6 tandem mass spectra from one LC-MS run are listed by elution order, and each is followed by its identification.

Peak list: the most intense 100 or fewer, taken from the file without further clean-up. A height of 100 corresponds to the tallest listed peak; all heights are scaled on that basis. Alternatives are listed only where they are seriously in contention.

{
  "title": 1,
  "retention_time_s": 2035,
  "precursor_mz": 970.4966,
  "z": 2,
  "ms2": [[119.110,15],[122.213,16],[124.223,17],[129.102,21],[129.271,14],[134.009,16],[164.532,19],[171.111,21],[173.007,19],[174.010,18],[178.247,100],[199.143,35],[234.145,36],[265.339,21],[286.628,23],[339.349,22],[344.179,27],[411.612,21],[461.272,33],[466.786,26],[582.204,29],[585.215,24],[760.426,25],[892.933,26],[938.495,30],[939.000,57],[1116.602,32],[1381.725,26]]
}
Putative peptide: VVVM(ox)NHQLNEAVENLSK (confidence 90%)
Modified residues: oxidation on M4; Theoretical neutral mass: 1938.9833 Da; Precursor mass error: -2.4 ppm; Bonds covered: 6 of 16
Marked peaks: 234.15 -> y2+, 461.27 -> y4+, 760.43 -> y7+, 1116.60 -> y10+, 1381.73 -> y12+, 199.14 -> b2+, 129.10 -> y1-H2O+

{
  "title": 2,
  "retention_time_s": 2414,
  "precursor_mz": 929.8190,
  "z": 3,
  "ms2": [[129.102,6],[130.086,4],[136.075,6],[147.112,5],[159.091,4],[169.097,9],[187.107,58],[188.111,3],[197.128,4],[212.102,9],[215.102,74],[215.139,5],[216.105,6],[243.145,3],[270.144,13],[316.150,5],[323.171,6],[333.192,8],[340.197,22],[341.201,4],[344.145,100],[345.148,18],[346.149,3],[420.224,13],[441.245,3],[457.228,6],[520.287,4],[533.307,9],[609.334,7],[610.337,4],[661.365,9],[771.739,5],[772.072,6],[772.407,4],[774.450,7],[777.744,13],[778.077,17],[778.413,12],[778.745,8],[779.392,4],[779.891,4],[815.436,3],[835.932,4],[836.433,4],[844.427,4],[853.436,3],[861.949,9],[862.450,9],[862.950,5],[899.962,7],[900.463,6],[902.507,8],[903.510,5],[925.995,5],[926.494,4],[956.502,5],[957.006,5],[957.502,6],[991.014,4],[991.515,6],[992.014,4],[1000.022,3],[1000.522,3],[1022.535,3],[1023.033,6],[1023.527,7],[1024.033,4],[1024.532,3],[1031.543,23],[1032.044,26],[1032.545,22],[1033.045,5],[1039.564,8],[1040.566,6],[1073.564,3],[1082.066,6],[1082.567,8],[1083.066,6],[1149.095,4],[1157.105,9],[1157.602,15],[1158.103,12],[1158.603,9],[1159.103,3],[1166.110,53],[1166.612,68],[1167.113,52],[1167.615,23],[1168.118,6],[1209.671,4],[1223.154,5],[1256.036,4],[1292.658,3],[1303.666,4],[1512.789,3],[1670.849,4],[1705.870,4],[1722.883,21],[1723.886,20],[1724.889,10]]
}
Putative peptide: DVEIPATPNKPNGGSTGLHQIQLSWK (confidence 99%)
Modified residues: none; Theoretical neutral mass: 2786.4351 Da; Precursor mass error: +0.0 ppm; Bonds covered: 16 of 25; Protein: Por secretion system protein (CUC04_10320, A0A2G9ID93)
Marked peaks: 147.11 -> y1+, 333.19 -> y2+, 420.22 -> y3+, 533.31 -> y4+, 661.37 -> y5+, 774.45 -> y6+, 902.51 -> y7+, 1039.56 -> y8+, 520.29 -> y8++, 1209.67 -> y10+, 1722.88 -> y16+, 861.95 -> y16++, 926.00 -> y17++, 1031.54 -> y19++, 1082.07 -> y20++, 1166.11 -> y22++, 815.44 -> y23+++, 215.10 -> b2+, 344.15 -> b3+, 457.23 -> b4+, 129.10 -> y1-H2O+, 130.09 -> y1-NH3+, 1022.54 -> y8-NH3+, 1705.87 -> y16-NH3+, 853.44 -> y16-NH3++, 1023.03 -> y19-NH3++, 1157.11 -> y22-H2O++, 1157.60 -> y22-NH3++, 187.11 -> a2+, 316.15 -> a3+, 169.10 -> int(PA), 212.10 -> int(PN), 243.15 -> int(NK), 270.14 -> int(PAT), 340.20 -> int(PNK), 441.25 -> int(TPNK), 609.33 -> int(PATPNK), 159.09 -> immonium W, 188.11 -> a2+ iso1, 216.11 -> b2+ iso1, 341.20 -> int(PNK) iso1, 345.15 -> b3+ iso1, 346.15 -> b3+ iso2, 610.34 -> int(PATPNK) iso1, 862.45 -> y16++ iso1, 862.95 -> y16++ iso2, 903.51 -> y7+ iso1, 926.49 -> y17++ iso1, 1023.53 -> y19-NH3++ iso1, 1024.03 -> y19-NH3++ iso2, 1024.53 -> y19-NH3++ iso3, 1032.04 -> y19++ iso1, 1032.55 -> y19++ iso2, 1033.05 -> y19++ iso3, 1040.57 -> y8+ iso1, 1082.57 -> y20++ iso1, 1083.07 -> y20++ iso2, 1158.10 -> y22-NH3++ iso1, 1158.60 -> y22-NH3++ iso2, 1159.10 -> y22-NH3++ iso3, 1166.61 -> y22++ iso1, 1167.11 -> y22++ iso2, 1167.62 -> y22++ iso3, 1723.89 -> y16+ iso1, 1724.89 -> y16+ iso2

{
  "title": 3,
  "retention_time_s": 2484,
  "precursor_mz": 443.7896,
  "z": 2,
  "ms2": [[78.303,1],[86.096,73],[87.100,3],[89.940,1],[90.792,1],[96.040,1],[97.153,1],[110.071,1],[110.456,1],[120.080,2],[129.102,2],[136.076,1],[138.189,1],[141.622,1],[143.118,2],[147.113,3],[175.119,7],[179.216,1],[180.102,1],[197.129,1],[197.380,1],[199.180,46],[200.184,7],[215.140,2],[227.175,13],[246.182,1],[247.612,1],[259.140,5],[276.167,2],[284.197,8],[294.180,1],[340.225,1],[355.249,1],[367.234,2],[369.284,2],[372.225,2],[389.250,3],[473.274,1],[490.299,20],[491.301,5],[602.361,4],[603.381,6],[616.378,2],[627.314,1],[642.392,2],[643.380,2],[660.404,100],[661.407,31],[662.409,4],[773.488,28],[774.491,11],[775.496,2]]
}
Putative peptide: ILGITLTR (confidence 99%)
Modified residues: none; Theoretical neutral mass: 885.5648 Da; Precursor mass error: -0.1 ppm; Bonds covered: 7 of 7; Protein: DNA mismatch repair protein MutS (mutS, A0AAD1BGT8)
Marked peaks: 175.12 -> y1+, 276.17 -> y2+, 389.25 -> y3+, 490.30 -> y4+, 603.38 -> y5+, 660.40 -> y6+, 773.49 -> y7+, 227.18 -> b2+, 284.20 -> b3+, 259.14 -> y2-NH3+, 372.23 -> y3-NH3+, 473.27 -> y4-NH3+, 642.39 -> y6-H2O+, 643.38 -> y6-NH3+, 199.18 -> a2+, 197.13 -> int(IT-H2O), 215.14 -> int(IT), 86.10 -> immonium L/I, 87.10 -> immonium L/I iso1, 200.18 -> a2+ iso1, 491.30 -> y4+ iso1, 661.41 -> y6+ iso1, 662.41 -> y6+ iso2, 774.49 -> y7+ iso1, 775.50 -> y7+ iso2

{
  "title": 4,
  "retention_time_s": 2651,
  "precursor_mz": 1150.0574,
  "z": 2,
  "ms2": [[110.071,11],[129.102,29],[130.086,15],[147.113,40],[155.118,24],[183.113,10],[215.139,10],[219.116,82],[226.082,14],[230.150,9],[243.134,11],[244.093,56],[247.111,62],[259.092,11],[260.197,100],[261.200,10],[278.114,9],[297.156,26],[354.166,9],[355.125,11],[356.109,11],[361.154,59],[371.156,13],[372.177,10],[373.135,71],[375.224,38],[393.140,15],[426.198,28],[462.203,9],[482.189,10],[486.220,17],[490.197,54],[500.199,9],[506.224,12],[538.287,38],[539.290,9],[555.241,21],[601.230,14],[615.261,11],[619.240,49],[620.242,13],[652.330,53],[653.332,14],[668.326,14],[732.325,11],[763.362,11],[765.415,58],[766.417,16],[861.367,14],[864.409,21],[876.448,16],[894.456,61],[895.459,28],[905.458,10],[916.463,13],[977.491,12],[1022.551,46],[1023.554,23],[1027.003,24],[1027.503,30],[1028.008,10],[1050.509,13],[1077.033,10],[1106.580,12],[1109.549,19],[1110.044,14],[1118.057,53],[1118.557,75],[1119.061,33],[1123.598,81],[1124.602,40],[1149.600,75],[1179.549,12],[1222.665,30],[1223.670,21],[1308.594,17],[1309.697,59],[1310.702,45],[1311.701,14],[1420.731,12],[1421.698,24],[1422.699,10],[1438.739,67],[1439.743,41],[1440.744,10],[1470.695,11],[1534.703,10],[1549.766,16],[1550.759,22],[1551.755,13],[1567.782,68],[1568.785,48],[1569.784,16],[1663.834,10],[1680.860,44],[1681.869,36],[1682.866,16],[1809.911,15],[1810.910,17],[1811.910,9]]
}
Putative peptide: M(ox)VNEELEESVTKELNYDLK (confidence 99%)
Modified residues: oxidation on M1; Theoretical neutral mass: 2298.0937 Da; Precursor mass error: +2.8 ppm; Bonds covered: 17 of 18
Marked peaks: 147.11 -> y1+, 260.20 -> y2+, 375.22 -> y3+, 538.29 -> y4+, 652.33 -> y5+, 765.42 -> y6+, 894.46 -> y7+, 1022.55 -> y8+, 1123.60 -> y9+, 1222.67 -> y10+, 1309.70 -> y11+, 1438.74 -> y12+, 1567.78 -> y13+, 1680.86 -> y14+, 1809.91 -> y15+, 905.46 -> y15++, 1027.00 -> y17++, 247.11 -> b2+, 361.15 -> b3+, 490.20 -> b4+, 619.24 -> b5+, 732.33 -> b6+, 861.37 -> b7+, 1534.70 -> b13+, 129.10 -> y1-H2O+, 130.09 -> y1-NH3+, 876.45 -> y7-H2O+, 1106.58 -> y9-NH3+, 1420.73 -> y12-H2O+, 1549.77 -> y13-H2O+, 1550.76 -> y13-NH3+, 1663.83 -> y14-NH3+, 183.11 -> b2-CH4SO+, 297.16 -> b3-CH4SO+, 426.20 -> b4-CH4SO+, 555.24 -> b5-CH4SO+, 601.23 -> b5-H2O+, 668.33 -> b6-CH4SO+, 1470.70 -> b13-CH4SO+, 219.12 -> a2+, 462.20 -> a4+, 1118.06 -> prec-CH4SO++, 215.14 -> int(EL-CO), 226.08 -> int(NE-H2O), 230.15 -> int(TK), 243.13 -> int(EL), 244.09 -> int(NE), 259.09 -> int(EE), 278.11 -> int(NY), 354.17 -> int(EEL-H2O), 355.13 -> int(NEE-H2O), 372.18 -> int(EEL), 373.14 -> int(NEE), 393.14 -> int(NYD), 486.22 -> int(NEEL), 506.22 -> int(LNYD), 261.20 -> y2+ iso1, 539.29 -> y4+ iso1, 620.24 -> b5+ iso1, 653.33 -> y5+ iso1, 766.42 -> y6+ iso1, 895.46 -> y7+ iso1, 1023.55 -> y8+ iso1, 1027.50 -> y17++ iso1, 1028.01 -> y17++ iso2, 1118.56 -> prec-CH4SO++ iso1, 1119.06 -> prec-CH4SO++ iso2, 1124.60 -> y9+ iso1, 1223.67 -> y10+ iso1, 1310.70 -> y11+ iso1, 1311.70 -> y11+ iso2, 1439.74 -> y12+ iso1, 1440.74 -> y12+ iso2, 1551.76 -> y13-NH3+ iso1, 1568.79 -> y13+ iso1, 1569.78 -> y13+ iso2, 1681.87 -> y14+ iso1, 1682.87 -> y14+ iso2, 1810.91 -> y15+ iso1, 1811.91 -> y15+ iso2

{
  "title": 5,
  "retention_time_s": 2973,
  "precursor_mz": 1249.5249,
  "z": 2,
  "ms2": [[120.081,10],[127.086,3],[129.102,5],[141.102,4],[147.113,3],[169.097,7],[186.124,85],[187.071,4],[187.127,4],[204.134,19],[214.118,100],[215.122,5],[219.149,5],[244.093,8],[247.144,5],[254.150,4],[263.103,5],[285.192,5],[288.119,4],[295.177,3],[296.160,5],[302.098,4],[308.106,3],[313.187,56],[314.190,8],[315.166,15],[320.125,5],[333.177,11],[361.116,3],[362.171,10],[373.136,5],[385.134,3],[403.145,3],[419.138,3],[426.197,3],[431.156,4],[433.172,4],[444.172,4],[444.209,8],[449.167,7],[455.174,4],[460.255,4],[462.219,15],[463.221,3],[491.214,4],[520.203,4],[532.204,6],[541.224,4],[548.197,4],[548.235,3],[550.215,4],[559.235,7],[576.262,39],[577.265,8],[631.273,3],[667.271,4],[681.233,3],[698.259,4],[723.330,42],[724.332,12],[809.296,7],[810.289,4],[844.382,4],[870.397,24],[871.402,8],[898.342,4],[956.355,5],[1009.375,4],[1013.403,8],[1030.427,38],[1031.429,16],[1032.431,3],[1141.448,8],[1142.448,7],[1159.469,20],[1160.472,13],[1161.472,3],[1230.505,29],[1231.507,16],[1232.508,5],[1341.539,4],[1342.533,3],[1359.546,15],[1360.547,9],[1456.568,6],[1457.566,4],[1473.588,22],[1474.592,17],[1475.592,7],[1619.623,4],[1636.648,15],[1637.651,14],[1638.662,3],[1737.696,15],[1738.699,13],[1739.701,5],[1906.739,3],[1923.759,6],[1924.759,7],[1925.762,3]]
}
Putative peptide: NVVFDGETYNEAEC(cam)FFNEEGK (confidence 99%)
Modified residues: carbamidomethylation on C14; Theoretical neutral mass: 2497.0380 Da; Precursor mass error: -1.1 ppm; Bonds covered: 18 of 20
Marked peaks: 147.11 -> y1+, 204.13 -> y2+, 333.18 -> y3+, 462.22 -> y4+, 576.26 -> y5+, 723.33 -> y6+, 870.40 -> y7+, 1030.43 -> y8+, 1159.47 -> y9+, 1230.51 -> y10+, 1359.55 -> y11+, 1473.59 -> y12+, 1636.65 -> y13+, 1737.70 -> y14+, 1923.76 -> y16+, 214.12 -> b2+, 313.19 -> b3+, 460.26 -> b4+, 129.10 -> y1-H2O+, 315.17 -> y3-H2O+, 444.21 -> y4-H2O+, 559.24 -> y5-NH3+, 1013.40 -> y8-NH3+, 1341.54 -> y11-H2O+, 1456.57 -> y12-NH3+, 1619.62 -> y13-NH3+, 1906.74 -> y16-NH3+, 295.18 -> b3-H2O+, 296.16 -> b3-NH3+, 844.38 -> b8-H2O+, 186.12 -> a2+, 285.19 -> a3+, 187.07 -> int(GE), 219.15 -> int(VF-CO), 244.09 -> int(NE), 247.14 -> int(VF), 263.10 -> int(FD), 288.12 -> int(GET), 302.10 -> int(DGE), 308.11 -> int(C(cam)F), 320.13 -> int(FDG), 361.12 -> int(AEC(cam)), 362.17 -> int(VFD), 373.14 -> int(NEE), 403.15 -> int(DGET), 444.17 -> int(NEAE), 449.17 -> int(FDGE), 455.17 -> int(C(cam)FF), 520.20 -> int(FNEE), 120.08 -> immonium F, 187.13 -> a2+ iso1, 215.12 -> b2+ iso1, 314.19 -> b3+ iso1, 463.22 -> y4+ iso1, 577.27 -> y5+ iso1, 724.33 -> y6+ iso1, 871.40 -> y7+ iso1, 1031.43 -> y8+ iso1, 1032.43 -> y8+ iso2, 1160.47 -> y9+ iso1, 1161.47 -> y9+ iso2, 1231.51 -> y10+ iso1, 1232.51 -> y10+ iso2, 1342.53 -> y11-H2O+ iso1, 1360.55 -> y11+ iso1, 1457.57 -> y12-NH3+ iso1, 1474.59 -> y12+ iso1, 1475.59 -> y12+ iso2, 1637.65 -> y13+ iso1, 1638.66 -> y13+ iso2, 1738.70 -> y14+ iso1, 1739.70 -> y14+ iso2, 1924.76 -> y16+ iso1, 1925.76 -> y16+ iso2

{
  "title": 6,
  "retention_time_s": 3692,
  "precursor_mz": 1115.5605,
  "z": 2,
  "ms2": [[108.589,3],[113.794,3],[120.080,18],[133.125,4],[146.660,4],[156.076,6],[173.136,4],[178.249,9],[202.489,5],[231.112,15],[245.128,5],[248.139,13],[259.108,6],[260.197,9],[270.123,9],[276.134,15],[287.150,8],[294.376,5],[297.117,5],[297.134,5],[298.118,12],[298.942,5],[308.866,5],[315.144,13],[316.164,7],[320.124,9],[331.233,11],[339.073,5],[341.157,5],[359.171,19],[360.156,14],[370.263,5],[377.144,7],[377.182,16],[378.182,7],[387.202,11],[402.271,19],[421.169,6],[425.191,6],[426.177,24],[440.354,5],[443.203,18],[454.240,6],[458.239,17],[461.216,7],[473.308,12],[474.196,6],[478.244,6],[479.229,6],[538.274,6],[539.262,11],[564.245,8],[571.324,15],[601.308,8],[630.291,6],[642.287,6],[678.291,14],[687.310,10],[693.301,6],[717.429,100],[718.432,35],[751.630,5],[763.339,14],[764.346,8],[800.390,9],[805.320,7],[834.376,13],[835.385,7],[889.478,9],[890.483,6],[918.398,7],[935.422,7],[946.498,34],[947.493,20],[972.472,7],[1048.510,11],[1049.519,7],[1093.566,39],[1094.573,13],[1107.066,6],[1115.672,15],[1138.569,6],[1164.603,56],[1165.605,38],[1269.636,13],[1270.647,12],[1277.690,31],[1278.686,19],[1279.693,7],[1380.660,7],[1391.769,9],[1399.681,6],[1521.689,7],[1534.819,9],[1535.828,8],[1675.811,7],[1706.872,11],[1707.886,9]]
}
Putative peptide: QFTFGDGSLIAFGGDPFAAALK (confidence 99%)
Modified residues: none; Theoretical neutral mass: 2229.1106 Da; Precursor mass error: -1.9 ppm; Bonds covered: 14 of 21
Marked peaks: 260.20 -> y2+, 331.23 -> y3+, 402.27 -> y4+, 473.31 -> y5+, 717.43 -> y7+, 889.48 -> y9+, 946.50 -> y10+, 1093.57 -> y11+, 1164.60 -> y12+, 1277.69 -> y13+, 1534.82 -> y16+, 1706.87 -> y18+, 276.13 -> b2+, 377.18 -> b3+, 259.11 -> b2-NH3+, 359.17 -> b3-H2O+, 360.16 -> b3-NH3+, 564.25 -> b5-NH3+, 678.29 -> b6-H2O+, 935.42 -> b9-H2O+, 1048.51 -> b10-H2O+, 1380.66 -> b14-H2O+, 248.14 -> a2+, 245.13 -> int(PF), 316.16 -> int(PFA), 320.12 -> int(FGD), 377.14 -> int(FGDG), 387.20 -> int(PFAA), 421.17 -> int(TFGD), 458.24 -> int(PFAAA), 571.32 -> int(PFAAAL), 120.08 -> immonium F, 378.18 -> b3+ iso1, 718.43 -> y7+ iso1, 890.48 -> y9+ iso1, 947.49 -> y10+ iso1, 1049.52 -> b10-H2O+ iso1, 1094.57 -> y11+ iso1, 1165.61 -> y12+ iso1, 1278.69 -> y13+ iso1, 1279.69 -> y13+ iso2, 1535.83 -> y16+ iso1, 1707.89 -> y18+ iso1

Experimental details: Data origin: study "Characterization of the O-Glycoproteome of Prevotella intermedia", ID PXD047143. Species: Prevotella intermedia ATCC 25611 = DSM 20706. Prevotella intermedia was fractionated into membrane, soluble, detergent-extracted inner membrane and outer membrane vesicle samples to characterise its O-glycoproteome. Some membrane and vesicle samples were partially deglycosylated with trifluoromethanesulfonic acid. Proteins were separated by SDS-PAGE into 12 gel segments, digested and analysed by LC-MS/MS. The proteins had been digested by trypsin. Instrument of acquisition: Orbitrap Fusion Lumos.